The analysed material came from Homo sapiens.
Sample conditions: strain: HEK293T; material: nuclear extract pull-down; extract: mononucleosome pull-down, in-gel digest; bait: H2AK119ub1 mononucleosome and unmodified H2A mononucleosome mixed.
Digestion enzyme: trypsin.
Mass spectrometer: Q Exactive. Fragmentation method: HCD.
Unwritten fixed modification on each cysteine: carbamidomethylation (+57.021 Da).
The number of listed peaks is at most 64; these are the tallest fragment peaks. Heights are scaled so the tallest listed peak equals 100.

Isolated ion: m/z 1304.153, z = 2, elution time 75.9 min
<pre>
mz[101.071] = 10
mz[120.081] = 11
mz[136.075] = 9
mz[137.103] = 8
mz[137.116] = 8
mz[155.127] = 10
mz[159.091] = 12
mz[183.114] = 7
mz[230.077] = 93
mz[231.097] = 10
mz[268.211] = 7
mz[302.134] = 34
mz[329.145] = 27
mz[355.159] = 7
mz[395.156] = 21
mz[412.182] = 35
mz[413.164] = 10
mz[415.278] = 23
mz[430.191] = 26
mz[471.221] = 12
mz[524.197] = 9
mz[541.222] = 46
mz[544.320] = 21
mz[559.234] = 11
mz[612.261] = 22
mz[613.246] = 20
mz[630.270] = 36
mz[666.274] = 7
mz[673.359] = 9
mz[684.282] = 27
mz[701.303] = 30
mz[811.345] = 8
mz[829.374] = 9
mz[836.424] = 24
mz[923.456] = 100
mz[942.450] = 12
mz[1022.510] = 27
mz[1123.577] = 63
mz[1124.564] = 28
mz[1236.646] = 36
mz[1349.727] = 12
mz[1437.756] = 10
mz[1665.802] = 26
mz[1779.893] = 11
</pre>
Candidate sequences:
- DNVTEAAQLNDSIITVSYEEFLK[Label:13C(6)15N(2)] [0.99]
Formula: C108[13C]6H179N25[15N]2O42
Calculated mass: 2606.2843 Da
Explained intensity: 85%
Cleavages seen: 19 of 22
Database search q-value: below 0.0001
Protein match: ATPase family AAA domain-containing protein 5 (ATAD5, Q96QE3)
Residues: 250-272
Protein's organism: Homo sapiens
Order not shown by the fragments: D1-N2, N10-S12
Peak annotations: 155.127: y1 | 268.211: y2 | 415.278: y3 | 544.320: y4 | 673.359: y5 | 836.424: y6 | 923.456: y7 | 1022.510: y8 | 1123.577: y9 | 1236.646: y10 | 1349.727: y11 | 230.077: b2 | 329.145: b3 | 430.191: b4 | 559.234: b5 | 630.270: b6 | 701.303: b7 | 829.374: b8 | 942.450: b9 | 137.116: y1-H2O | 412.182: b4-H2O | 413.164: b4-NH3 | 541.222: b5-H2O | 612.261: b6-H2O | 613.246: b6-NH3 | 684.282: b7-NH3 | 811.345: b8-H2O | 231.097: internal-TE | 302.134: internal-TEA | 471.221: internal-QLND | 101.071: immonium Q | 120.081: immonium F | 136.075: immonium Y